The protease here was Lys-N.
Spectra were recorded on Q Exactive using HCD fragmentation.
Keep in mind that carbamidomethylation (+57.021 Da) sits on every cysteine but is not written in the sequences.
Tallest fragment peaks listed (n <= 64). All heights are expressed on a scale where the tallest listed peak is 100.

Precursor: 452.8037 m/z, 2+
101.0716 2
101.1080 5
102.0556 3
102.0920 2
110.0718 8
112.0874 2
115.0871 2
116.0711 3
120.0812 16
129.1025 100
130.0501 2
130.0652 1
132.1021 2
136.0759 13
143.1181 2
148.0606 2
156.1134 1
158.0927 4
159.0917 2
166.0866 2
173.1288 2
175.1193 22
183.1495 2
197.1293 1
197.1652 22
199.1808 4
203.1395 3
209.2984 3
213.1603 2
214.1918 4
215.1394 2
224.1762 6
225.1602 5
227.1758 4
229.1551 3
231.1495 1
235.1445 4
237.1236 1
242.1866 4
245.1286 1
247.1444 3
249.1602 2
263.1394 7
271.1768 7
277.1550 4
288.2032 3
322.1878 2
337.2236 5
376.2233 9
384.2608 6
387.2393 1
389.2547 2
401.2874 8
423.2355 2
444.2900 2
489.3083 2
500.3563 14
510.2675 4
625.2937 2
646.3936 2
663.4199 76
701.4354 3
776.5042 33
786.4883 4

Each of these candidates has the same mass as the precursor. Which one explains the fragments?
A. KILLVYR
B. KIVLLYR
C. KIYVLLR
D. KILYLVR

C: KIYVLLR. Matched b and y ion counts: 4 for A, 4 for B, 7 for C and 4 for D.

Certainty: 99%
Assignments:
m/z 101.1080: a1+
m/z 112.0874: imm(R-NH3)
m/z 136.0759: imm(Y)
m/z 158.0927: y1-NH3+
m/z 175.1193: y1+
m/z 199.1808: LL-CO internal
m/z 213.1603: VL internal
m/z 214.1918: a2+
m/z 224.1762: b2-H2O+
m/z 225.1602: b2-NH3+
m/z 227.1758: LL internal
m/z 235.1445: YV-CO internal
m/z 242.1866: b2+
m/z 249.1602: IY-CO internal
m/z 263.1394: YV internal
m/z 271.1768: y2-NH3+
m/z 277.1550: IY internal
m/z 288.2032: y2+
m/z 376.2233: IYV internal
m/z 384.2608: y3-NH3+
m/z 387.2393: b3-H2O+
m/z 401.2874: y3+
m/z 444.2900: precursor-NH3++
m/z 489.3083: IYVL internal
m/z 500.3563: y4+
m/z 646.3936: y5-NH3+
m/z 663.4199: y5+
m/z 776.5042: y6+